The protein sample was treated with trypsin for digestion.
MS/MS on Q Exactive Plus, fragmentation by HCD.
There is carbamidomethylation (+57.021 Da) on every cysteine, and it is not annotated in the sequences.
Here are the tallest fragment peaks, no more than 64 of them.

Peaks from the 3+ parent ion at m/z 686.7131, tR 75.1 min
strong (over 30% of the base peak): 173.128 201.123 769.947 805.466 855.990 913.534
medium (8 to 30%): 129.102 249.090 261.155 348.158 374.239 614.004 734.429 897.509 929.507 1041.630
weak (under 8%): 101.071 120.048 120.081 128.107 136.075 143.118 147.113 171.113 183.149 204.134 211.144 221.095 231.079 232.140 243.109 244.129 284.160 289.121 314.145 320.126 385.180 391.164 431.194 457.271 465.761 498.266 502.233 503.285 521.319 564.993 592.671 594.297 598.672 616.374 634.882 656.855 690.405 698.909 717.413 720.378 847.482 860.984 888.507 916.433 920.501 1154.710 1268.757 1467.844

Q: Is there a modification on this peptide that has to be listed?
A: Reportable modification: yes; oxidation on M3.

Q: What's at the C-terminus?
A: Residue: lysine (K).

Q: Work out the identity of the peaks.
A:
* 173.13 = a2+
* 855.99 = y17++
* 913.53 = y9+
* 769.95 = y15++
* 201.12 = b2+
* 805.47 = y16++
* 929.51 = y18++
* 129.10 = y1-H2O+
* 734.43 = y14++
* 1041.63 = y10+
* 897.51 = y18-CH4SO++
* 249.09 = int(M[+15.9949]T)
* 261.16 = y3+
* 348.16 = b3+
* 374.24 = y4+
* 204.13 = y2+
* 920.50 = y18-H2O++
* 717.41 = y7+
* 698.91 = y13++
* 1268.76 = y12+
* 147.11 = y1+
* 231.08 = int(M[+15.9949]T-H2O)
* 221.10 = int(M[+15.9949]T-CO)
* 503.29 = y5+
* 1154.71 = y11+
* 502.23 = b5-H2O+
* 634.88 = y12++
* 320.13 = int(M[+15.9949]TA)
* 847.48 = y17-NH3++
* 457.27 = y9++
* 431.19 = b4-H2O+
* 391.16 = int(M[+15.9949]TAA)
* 521.32 = y10++
* 284.16 = b3-CH4SO+
* 143.12 = int(LG-CO)
* 244.13 = y3-NH3+
* 314.15 = int(AQN)
* 385.18 = int(AAQN)
* 1467.84 = y14+
* 171.11 = int(LG)
* 243.11 = int(QN)
* 101.07 = imm Q

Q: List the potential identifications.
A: SIM[+15.9949]TAAAQNIKPVTLELGGK, firm

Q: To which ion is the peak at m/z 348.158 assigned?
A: The ion at m/z 348.158 is b3+, corresponding to the first 3 residues (SIM), charge 1+.

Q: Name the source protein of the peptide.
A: Aldehyde dehydrogenase domain-containing protein (Mp_3g17400, A0AAF6B1U3), residues 245 to 264.